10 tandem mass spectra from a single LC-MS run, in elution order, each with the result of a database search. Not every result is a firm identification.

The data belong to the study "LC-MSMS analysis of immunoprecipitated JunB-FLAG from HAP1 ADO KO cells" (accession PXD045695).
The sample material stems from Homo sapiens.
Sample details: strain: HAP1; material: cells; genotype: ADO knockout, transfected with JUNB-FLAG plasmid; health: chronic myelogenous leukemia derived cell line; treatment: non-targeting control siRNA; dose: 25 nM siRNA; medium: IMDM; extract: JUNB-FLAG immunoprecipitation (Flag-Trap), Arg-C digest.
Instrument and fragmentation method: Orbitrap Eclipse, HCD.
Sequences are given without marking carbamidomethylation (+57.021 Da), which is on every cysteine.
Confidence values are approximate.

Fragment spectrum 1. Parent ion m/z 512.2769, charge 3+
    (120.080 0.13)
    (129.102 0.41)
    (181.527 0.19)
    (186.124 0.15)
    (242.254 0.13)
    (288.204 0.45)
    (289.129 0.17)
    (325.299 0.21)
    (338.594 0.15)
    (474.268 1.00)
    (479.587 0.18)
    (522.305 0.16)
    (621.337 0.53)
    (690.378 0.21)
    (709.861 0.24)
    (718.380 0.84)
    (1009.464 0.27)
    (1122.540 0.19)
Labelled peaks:
m/z 288.204: y(2) +LR
m/z 474.268: y(4) +GE
m/z 621.337: y(5) +F
m/z 1009.464: y(9)
m/z 1122.540: y(10) +I
m/z 718.380: y(13)²⁺ +GKK
m/z 709.861: y(13)-NH3²⁺
m/z 129.102: a(2)
m/z 186.124: internal-GK
m/z 120.080: F immonium
Hits: {"VGKKIGCGNFGELR": "high, 90%"}
Intensity explained: 75%

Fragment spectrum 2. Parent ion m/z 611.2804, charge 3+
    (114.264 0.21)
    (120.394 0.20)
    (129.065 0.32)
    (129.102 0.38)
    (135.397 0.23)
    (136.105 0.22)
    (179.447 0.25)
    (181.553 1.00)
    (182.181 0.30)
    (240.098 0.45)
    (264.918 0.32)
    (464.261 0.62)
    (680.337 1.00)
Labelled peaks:
m/z 464.261: y(4)
m/z 680.337: y(6) +SE
m/z 240.098: b(2)-H2O
Hits: {"EQESYKQMQSEFAAR": "low, 60%"}

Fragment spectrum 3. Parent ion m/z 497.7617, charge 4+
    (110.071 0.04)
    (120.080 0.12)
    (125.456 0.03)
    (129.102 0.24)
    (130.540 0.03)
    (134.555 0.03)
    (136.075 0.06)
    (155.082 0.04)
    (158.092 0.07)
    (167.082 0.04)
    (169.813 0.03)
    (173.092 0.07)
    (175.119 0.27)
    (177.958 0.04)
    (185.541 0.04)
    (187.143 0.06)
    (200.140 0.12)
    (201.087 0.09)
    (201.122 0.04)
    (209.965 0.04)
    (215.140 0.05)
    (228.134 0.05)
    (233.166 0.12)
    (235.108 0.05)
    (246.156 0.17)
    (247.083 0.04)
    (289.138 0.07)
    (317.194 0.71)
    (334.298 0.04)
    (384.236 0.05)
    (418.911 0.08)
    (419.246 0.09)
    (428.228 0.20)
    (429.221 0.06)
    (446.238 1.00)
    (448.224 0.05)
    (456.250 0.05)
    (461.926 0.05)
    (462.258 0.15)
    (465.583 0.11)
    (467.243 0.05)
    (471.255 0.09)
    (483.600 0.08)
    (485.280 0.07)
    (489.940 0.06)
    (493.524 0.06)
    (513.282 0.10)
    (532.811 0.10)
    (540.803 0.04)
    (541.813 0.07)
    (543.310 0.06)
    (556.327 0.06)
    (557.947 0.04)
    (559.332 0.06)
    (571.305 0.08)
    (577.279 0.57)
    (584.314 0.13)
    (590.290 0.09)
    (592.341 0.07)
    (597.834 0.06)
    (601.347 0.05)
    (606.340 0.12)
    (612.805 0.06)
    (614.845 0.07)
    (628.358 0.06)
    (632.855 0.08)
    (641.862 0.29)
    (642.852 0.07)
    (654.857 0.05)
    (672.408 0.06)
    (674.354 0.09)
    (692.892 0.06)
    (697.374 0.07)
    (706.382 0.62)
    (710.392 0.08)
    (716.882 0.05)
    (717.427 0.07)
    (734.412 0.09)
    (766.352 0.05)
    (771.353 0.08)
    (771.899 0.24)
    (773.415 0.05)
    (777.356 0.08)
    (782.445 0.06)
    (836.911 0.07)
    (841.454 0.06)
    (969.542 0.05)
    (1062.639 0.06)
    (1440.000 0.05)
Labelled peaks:
m/z 175.119: y(1) +R
m/z 246.156: y(2) +A
m/z 317.194: y(3) +A
m/z 446.238: y(4) +E
m/z 577.279: y(5) +M
m/z 289.138: y(5)²⁺
m/z 777.356: y(7) +AE
m/z 228.134: b(2) +NI
m/z 384.236: b(3) +R
m/z 513.282: b(4) +E
m/z 584.314: b(5) +A
m/z 841.454: b(7) +KE
m/z 969.542: b(8) +K
m/z 485.280: b(8)²⁺
m/z 541.813: b(9)²⁺ +L
m/z 606.340: b(10)²⁺ +E
m/z 641.862: b(11)²⁺ +A
m/z 706.382: b(12)²⁺ +E
m/z 471.255: b(12)³⁺
m/z 771.899: b(13)²⁺ +M
m/z 557.947: b(14)³⁺ +E
m/z 158.092: y(1)-NH3
m/z 428.228: y(4)-H2O
m/z 532.811: b(9)-H2O²⁺
m/z 597.834: b(10)-NH3²⁺
m/z 632.855: b(11)-H2O²⁺
m/z 697.374: b(12)-H2O²⁺
m/z 200.140: a(2)
m/z 173.092: internal-EA-CO
m/z 201.087: internal-EA
Hits: {"NIREAKEKLEAEMEAAR": "very high, 99%"}
Intensity explained: 60%

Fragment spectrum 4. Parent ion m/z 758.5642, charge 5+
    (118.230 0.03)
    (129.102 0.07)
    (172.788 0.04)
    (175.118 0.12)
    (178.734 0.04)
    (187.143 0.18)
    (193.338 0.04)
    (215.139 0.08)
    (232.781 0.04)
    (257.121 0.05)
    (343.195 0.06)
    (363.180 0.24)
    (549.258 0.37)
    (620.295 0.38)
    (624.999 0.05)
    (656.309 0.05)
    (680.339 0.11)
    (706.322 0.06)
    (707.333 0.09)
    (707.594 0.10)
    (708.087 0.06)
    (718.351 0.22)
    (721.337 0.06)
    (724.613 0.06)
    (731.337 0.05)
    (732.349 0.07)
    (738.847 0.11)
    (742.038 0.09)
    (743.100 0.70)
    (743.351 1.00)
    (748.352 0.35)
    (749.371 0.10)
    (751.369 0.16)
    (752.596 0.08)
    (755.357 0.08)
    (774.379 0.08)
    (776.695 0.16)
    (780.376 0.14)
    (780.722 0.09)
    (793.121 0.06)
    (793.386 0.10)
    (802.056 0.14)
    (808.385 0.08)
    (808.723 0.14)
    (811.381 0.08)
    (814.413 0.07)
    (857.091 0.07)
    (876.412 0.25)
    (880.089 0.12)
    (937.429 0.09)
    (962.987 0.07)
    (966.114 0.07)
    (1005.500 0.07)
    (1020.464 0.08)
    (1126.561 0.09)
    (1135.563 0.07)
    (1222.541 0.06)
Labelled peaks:
m/z 175.118: y(1) +R
m/z 363.180: y(3) +GM
m/z 549.258: y(4) +W
m/z 620.295: y(5) +A
m/z 748.352: y(6) +Q
m/z 876.412: y(7) +Q
m/z 1020.464: y(9) +GS
m/z 215.139: b(2) +TL
m/z 343.195: b(3) +Q
m/z 680.339: b(12)²⁺
m/z 962.987: b(17)²⁺
m/z 718.351: b(19)³⁺ +NN
m/z 1126.561: b(20)²⁺ +V
m/z 751.369: b(20)³⁺
m/z 187.143: a(2)
Hits: {"TLQMKACATKPEELSVHNNVSTQSNGSQQAWGMR": "high, 90%"}
Intensity explained: 36%

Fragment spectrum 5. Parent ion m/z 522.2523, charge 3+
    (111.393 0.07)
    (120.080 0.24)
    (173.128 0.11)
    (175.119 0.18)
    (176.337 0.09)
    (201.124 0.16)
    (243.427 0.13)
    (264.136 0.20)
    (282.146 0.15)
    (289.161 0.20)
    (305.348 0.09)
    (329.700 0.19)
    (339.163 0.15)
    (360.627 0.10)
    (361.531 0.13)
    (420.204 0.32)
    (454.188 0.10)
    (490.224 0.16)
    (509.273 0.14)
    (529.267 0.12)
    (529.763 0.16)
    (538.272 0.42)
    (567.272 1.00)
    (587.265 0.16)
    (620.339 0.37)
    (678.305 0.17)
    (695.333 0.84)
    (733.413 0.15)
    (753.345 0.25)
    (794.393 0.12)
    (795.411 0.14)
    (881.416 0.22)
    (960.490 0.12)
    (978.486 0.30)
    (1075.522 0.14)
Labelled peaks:
m/z 175.119: y(1) +R
m/z 289.161: y(2) +N
m/z 420.204: y(3) +M
m/z 567.272: y(4) +F
m/z 695.333: y(5) +Q
m/z 794.393: y(6) +V
m/z 978.486: y(8) +PS
m/z 1075.522: y(9) +P
m/z 538.272: y(9)²⁺
m/z 201.124: b(2) +IS
m/z 490.224: b(5) +SDS
m/z 587.265: b(6) +P
m/z 678.305: y(5)-NH3
m/z 960.490: y(8)-H2O
m/z 529.267: y(9)-H2O²⁺
m/z 529.763: y(9)-NH3²⁺
m/z 753.345: b(8)-H2O
m/z 173.128: a(2)
m/z 264.136: internal-SPP-H2O
m/z 282.146: internal-SPP
m/z 509.273: internal-PPSVQ
m/z 120.080: F immonium
Hits: {"ISSDSPPSVQFMNR": "very high, 99%"}
Intensity explained: 75%

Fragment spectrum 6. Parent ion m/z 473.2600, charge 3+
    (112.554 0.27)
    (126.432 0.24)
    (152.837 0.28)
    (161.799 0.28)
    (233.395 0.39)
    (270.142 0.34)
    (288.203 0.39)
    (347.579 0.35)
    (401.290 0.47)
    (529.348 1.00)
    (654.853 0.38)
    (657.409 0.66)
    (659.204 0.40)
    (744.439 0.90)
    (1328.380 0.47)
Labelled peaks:
m/z 288.203: y(2) +LR
m/z 401.290: y(3) +I
m/z 529.348: y(4) +Q
m/z 657.409: y(5) +Q
m/z 744.439: y(6) +S
m/z 270.142: b(3)-H2O
Hits: {"STVAESVSQQILR": "high, 90%"}
Intensity explained: 55%

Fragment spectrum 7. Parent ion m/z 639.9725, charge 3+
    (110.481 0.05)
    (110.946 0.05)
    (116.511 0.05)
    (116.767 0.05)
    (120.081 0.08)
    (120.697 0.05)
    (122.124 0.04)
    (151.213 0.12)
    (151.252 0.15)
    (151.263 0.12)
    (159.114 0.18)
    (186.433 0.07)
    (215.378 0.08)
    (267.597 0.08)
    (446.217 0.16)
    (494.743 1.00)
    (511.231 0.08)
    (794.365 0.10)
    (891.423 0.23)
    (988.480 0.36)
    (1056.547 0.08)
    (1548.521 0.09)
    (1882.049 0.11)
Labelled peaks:
m/z 794.365: y(8)
m/z 891.423: y(9) +P
m/z 446.217: y(9)²⁺
m/z 988.480: y(10) +P
m/z 494.743: y(10)²⁺
m/z 159.114: a(2)
Hits: {"SVDALDDLTPPSTAESGSR": "low, 60%"}

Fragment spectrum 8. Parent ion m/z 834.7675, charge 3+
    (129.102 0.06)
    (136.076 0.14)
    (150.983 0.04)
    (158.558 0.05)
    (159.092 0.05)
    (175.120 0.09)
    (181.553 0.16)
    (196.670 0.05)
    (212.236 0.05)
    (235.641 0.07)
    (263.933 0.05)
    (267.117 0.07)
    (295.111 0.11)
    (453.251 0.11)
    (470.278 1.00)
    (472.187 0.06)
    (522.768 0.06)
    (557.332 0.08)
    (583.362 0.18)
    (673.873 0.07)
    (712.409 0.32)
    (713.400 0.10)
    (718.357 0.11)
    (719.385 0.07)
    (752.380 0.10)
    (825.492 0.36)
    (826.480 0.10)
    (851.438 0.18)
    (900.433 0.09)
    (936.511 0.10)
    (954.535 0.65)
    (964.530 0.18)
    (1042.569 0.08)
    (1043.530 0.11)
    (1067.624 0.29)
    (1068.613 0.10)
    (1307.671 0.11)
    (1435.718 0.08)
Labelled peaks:
m/z 175.120: y(1) +R
m/z 470.278: y(4) +PPT
m/z 235.641: y(4)²⁺
m/z 583.362: y(5) +I
m/z 712.409: y(6) +E
m/z 825.492: y(7) +I
m/z 954.535: y(8) +E
m/z 1067.624: y(9) +I
m/z 295.111: b(2) +MY
m/z 752.380: b(6)
m/z 851.438: b(7) +V
m/z 964.530: b(8) +I
m/z 1435.718: b(13)
m/z 718.357: b(13)²⁺
m/z 453.251: y(4)-NH3
m/z 936.511: y(8)-H2O
m/z 267.117: a(2)
m/z 136.076: Y immonium
Hits: {"MYLKSEVIGDGNQIEIEIPPTR": "high, 90%"}
Intensity explained: 73%

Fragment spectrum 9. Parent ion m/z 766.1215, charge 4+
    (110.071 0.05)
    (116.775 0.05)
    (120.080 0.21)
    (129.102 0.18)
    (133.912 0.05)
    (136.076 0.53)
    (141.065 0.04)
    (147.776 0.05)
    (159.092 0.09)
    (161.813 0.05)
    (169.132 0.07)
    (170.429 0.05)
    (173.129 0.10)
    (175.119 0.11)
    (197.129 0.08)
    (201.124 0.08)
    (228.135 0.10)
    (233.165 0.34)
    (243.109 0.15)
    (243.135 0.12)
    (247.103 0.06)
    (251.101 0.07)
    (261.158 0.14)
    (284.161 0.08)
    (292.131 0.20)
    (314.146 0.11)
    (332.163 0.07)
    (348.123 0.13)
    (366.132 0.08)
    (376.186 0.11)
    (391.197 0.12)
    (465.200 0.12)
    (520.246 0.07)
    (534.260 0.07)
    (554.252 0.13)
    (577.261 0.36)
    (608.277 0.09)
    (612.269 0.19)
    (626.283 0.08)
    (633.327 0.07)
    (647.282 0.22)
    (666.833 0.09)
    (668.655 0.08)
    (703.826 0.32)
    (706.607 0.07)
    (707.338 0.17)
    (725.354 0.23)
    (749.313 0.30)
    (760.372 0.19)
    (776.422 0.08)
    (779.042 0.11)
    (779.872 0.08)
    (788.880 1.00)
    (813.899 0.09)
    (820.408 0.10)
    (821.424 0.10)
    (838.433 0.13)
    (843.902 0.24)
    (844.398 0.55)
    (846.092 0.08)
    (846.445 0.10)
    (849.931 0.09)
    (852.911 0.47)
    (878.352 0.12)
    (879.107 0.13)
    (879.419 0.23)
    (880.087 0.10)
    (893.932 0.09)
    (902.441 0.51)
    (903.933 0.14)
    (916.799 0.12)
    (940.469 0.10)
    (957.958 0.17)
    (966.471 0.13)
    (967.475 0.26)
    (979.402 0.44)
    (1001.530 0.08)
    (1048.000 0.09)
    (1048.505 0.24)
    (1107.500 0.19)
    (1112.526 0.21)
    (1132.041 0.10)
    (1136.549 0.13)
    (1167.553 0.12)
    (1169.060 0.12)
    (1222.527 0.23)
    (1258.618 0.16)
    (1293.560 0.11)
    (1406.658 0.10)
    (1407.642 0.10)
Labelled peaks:
m/z 175.119: y(1) +R
m/z 391.197: y(3) +SE
m/z 520.246: y(4) +E
m/z 577.261: y(5) +G
m/z 749.313: y(7) +GD
m/z 878.352: y(8) +E
m/z 979.402: y(9) +T
m/z 1107.500: y(10) +K
m/z 554.252: y(10)²⁺
m/z 1222.527: y(11) +D
m/z 1293.560: y(12) +A
m/z 647.282: y(12)²⁺
m/z 1406.658: y(13) +L
m/z 703.826: y(13)²⁺
m/z 760.372: y(14)²⁺ +L
m/z 788.880: y(15)²⁺ +G
m/z 852.911: y(16)²⁺ +Q
m/z 902.441: y(17)²⁺ +V
m/z 966.471: y(18)²⁺ +Q
m/z 1048.000: y(19)²⁺ +Y
m/z 1112.526: y(20)²⁺ +E
m/z 1169.060: y(21)²⁺ +L
m/z 261.158: b(2) +FI
m/z 376.186: b(3) +D
m/z 626.283: b(5) +SY
m/z 725.354: b(6) +V
m/z 838.433: b(7) +L
m/z 967.475: b(8) +E
m/z 1258.618: b(10) +YQ
m/z 779.872: y(15)-H2O²⁺
m/z 843.902: y(16)-H2O²⁺
m/z 844.398: y(16)-NH3²⁺
m/z 893.932: y(17)-NH3²⁺
m/z 957.958: y(18)-NH3²⁺
m/z 608.277: b(5)-H2O
m/z 707.338: b(6)-H2O
m/z 233.165: a(2)
m/z 228.135: internal-QV
m/z 243.135: internal-LE
m/z 251.101: internal-SY
m/z 292.131: internal-YQ
m/z 348.123: internal-DSY-H2O
m/z 366.132: internal-DSY
m/z 465.200: internal-DSYV
m/z 534.260: internal-LEYQ
m/z 120.080: F immonium
m/z 136.076: Y immonium
Hits: {"FIDSYVLEYQVQGLLADKTEGDGESER": "very high, 99%"}
Intensity explained: 70%

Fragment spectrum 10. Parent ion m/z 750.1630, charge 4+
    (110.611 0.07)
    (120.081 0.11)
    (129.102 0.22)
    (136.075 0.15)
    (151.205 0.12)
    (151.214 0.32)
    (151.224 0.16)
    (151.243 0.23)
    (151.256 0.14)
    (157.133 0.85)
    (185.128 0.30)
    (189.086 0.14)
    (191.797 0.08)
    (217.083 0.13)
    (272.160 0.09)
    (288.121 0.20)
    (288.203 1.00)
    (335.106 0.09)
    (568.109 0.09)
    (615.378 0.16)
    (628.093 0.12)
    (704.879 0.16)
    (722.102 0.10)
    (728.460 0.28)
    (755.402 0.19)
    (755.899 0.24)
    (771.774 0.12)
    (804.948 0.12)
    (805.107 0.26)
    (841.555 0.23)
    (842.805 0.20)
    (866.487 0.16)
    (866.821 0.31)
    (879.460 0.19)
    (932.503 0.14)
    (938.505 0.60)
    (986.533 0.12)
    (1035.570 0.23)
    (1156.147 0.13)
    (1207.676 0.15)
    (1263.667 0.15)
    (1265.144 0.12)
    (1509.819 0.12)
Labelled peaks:
m/z 288.203: y(2) +LR
m/z 615.378: y(5) +LVD
m/z 728.460: y(6) +I
m/z 841.555: y(7) +L
m/z 1207.676: y(10) +DNH
m/z 704.879: y(13)²⁺ +GGS
m/z 1509.819: y(14) +T
m/z 755.402: y(14)²⁺
m/z 804.948: y(15)²⁺ +V
m/z 1035.570: y(19)²⁺
m/z 805.107: y(22)³⁺ +TEL
m/z 842.805: y(23)³⁺ +L
m/z 866.487: y(24)³⁺ +A
m/z 938.505: y(26)³⁺ +SE
m/z 185.128: b(2) +AL
m/z 272.160: b(3) +S
m/z 157.133: a(2)
m/z 189.086: internal-SE-CO
m/z 217.083: internal-SE
m/z 288.121: internal-SEA
m/z 136.075: Y immonium
m/z 755.899: y(14)²⁺ isotope
m/z 866.821: y(24)³⁺ isotope
Hits: {"ALSEALTELGYKIVTGGSDNHLILVDLR": "very high, 99%"}
Intensity explained: 69%